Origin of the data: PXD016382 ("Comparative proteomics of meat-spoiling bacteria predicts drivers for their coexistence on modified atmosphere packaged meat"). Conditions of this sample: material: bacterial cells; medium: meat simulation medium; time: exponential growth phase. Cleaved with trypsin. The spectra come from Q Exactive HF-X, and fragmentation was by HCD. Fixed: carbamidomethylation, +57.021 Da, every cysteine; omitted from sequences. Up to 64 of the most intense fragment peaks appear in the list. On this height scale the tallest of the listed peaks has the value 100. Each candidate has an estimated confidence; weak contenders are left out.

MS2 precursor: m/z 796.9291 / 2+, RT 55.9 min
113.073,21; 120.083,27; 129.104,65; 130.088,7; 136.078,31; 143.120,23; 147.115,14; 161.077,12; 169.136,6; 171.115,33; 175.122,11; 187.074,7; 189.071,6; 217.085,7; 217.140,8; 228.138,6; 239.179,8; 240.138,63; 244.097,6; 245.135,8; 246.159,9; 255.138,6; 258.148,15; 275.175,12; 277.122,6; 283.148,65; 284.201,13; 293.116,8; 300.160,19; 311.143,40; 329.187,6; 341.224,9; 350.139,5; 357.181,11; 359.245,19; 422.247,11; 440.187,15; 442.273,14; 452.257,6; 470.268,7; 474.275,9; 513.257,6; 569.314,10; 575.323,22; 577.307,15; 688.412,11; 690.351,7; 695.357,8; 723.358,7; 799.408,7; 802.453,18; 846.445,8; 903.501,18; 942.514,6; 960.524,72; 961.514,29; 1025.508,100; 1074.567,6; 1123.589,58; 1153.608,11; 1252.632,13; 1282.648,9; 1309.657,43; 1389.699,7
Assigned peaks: 175.122 y1 +R, 246.159 y2 +A, 359.245 y3 +L, 474.275 y4 +D, 575.323 y5 +T, 688.412 y6 +L, 802.453 y7 +N, 903.501 y8 +T, 452.257 y8(2+), 960.524 y9 +G, 1123.589 y10 +Y, 1252.632 y11 +E, 1309.657 y12 +G, 171.115 b2 +GL, 284.201 b3 +L, 341.224 b4 +G, 470.268 b5 +E, 690.351 b7 +YG, 942.514 y9-H2O, 143.120 a2, 442.273 a5, 300.160 internal-LGE, 329.187 internal-TNL, 350.139 internal-GEY, 136.078 imm Y
Top candidate: GLLGEYGTNLTDLAR (prob. 99%)
Modifications: none
Monoisotopic mass: 1591.8206 Da
Error: +14.5 ppm
Intensity explained: 41%
Precursor neutral mass: 1591.844 Da
Order taken from the database: G1-L2